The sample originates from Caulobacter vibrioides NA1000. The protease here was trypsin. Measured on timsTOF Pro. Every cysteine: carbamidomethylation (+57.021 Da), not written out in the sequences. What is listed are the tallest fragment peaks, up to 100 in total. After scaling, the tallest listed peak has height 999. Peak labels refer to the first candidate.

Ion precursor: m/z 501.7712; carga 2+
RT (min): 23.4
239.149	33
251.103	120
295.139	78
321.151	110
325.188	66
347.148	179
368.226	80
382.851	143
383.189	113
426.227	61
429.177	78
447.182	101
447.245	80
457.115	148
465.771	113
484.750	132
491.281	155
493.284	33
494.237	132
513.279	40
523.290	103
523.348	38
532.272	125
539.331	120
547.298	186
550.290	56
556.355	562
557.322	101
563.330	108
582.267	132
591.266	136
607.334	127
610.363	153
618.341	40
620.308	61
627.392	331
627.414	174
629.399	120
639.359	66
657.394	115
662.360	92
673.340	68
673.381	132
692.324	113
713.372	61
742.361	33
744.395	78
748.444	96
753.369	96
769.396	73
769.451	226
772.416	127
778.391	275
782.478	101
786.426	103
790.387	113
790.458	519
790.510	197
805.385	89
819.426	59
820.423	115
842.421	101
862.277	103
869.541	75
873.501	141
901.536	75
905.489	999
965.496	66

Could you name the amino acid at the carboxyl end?
Residue: lysine (K).

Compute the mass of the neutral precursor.
Neutral mass = 2 × (m/z − 1.00728) = 1001.528 Da.

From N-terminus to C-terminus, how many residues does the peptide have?
Peptide length = 9 residues.

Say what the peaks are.
b4-18 429.177
b4 447.182
y5-17 539.331
y5 556.355
y6-17 610.363
y6 627.392
b7-17 742.361
y7 790.458
y8 905.489

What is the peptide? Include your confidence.
PDYAGVRPK
Reliability: confident

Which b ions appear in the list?
b4.

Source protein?
Aminobutyraldehyde dehydrogenase (CCNA_03278, A0A0H3CB81), residues 311 to 319.

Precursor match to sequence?
Theory gives m/z 501.7720; the error is then -1.6 ppm.

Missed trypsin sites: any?
None.